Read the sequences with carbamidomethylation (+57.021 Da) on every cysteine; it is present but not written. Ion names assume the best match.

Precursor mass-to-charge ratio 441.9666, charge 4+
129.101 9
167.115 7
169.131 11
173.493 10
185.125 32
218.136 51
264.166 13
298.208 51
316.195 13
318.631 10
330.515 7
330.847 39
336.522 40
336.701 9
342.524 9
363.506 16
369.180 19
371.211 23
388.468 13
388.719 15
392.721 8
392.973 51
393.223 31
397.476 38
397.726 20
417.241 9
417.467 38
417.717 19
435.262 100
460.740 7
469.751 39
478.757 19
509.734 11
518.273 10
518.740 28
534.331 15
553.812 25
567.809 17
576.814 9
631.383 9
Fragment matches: 167.115 = y1-H2O+; 185.125 = y1+; 218.136 = y3++; 264.166 = b2+; 298.208 = y2+; 316.195 = y5++; 336.701 = b5++; 371.211 = b6-H3PO4++; 417.467 = parent-H3PO4++++; 417.717 = parent-H3PO4++++ iso1; 435.262 = y3+; 518.740 = b8-H3PO4++; 534.331 = y4+; 631.383 = y5+
Top candidate: R(+10.01)PIER(+10.01)S(+79.97)QS(+79.97)PVHLR(+10.01) (prob. 0.99)
Modifications: a heavy SILAC label on R1, a heavy SILAC label on R5, phosphorylation on S6, phosphorylation on S8 and a heavy SILAC label on R13 | Calculated mass: 1763.8376 Da | Precursor error: -0.2 ppm | Intensity explained: 45% | Bonds covered: 7 of 12 | Source protein: Msx2-interacting protein (SPEN, Q96T58) | Taxon: Homo sapiens | Measured neutral mass: 1763.837 Da

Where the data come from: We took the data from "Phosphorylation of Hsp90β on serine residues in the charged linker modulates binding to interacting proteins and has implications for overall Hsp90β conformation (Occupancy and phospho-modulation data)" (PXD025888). The sample was prepared from Homo sapiens. These spectra were measured on Orbitrap Fusion.